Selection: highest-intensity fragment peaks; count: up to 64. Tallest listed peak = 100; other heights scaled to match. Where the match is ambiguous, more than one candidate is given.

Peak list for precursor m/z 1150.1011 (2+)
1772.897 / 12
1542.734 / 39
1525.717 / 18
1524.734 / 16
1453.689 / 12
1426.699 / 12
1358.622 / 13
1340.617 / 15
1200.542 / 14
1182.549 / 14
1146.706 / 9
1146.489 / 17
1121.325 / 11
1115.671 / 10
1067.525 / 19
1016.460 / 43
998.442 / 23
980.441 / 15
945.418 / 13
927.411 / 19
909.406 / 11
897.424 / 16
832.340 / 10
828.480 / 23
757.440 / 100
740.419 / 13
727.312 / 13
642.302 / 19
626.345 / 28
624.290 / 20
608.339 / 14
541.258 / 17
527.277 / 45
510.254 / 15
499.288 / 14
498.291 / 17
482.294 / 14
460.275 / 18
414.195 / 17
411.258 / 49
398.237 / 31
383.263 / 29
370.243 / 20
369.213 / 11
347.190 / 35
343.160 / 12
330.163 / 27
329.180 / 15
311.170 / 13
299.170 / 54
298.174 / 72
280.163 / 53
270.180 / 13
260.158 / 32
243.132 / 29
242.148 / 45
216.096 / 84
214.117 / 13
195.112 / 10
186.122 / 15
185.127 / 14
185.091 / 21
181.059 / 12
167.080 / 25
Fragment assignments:
260.158	y2 +QL
347.190	y3 +S
460.275	y4 +I
757.440	y7 +PSI
828.480	y8 +A
1772.897	y18
185.127	b2 +AL
299.170	b3 +N
398.237	b4 +V
527.277	b5 +E
897.424	b9
1067.525	b11 +GL
1358.622	b14 +TCS
1542.734	b16 +LA
242.148	y2-H2O
243.132	y2-NH3
329.180	y3-H2O
330.163	y3-NH3
740.419	y7-NH3
510.254	b5-NH3
1340.617	b14-H2O
1453.689	b15-H2O
1524.734	b16-H2O
1525.717	b16-NH3
370.243	a4
499.288	a5
167.080	internal-PS-H2O
185.091	internal-PS
186.122	internal-NV-CO
214.117	internal-NV
216.096	internal-SQ
280.163	internal-PSI-H2O
298.174	internal-PSI
343.160	internal-NVE
369.213	internal-SLAP
411.258	internal-PSII
498.291	internal-PSIIS
541.258	internal-PDGTGL
626.345	internal-PSIISQ
Assignment: ALNVEPDGTGLTCSLAPSIISQL
Probability correct: 99%
Modifications: none; Molecular formula: C99H167N25O35S; Calculated mass: 2298.1777 Da; Precursor error: +4.3 ppm; Matched intensity: 74%; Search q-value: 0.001; Taxon: Macaca mulatta; Observed mass: 2298.188 Da; Stretches of unproven order: A1-L2, P6-T9, G10-L11, T12-S14, P17-I19, Q22-L23

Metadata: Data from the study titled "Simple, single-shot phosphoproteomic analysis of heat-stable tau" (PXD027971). Organisms in this study: Macaca mulatta and Rattus norvegicus. Conditions of this sample: material: dorsolateral prefrontal cortex; time: 28.6 years of age; age group: aged; extract: heat-stable fraction, total lysate (unenriched). The enzyme used for digestion was trypsin. Instrument | Q Exactive.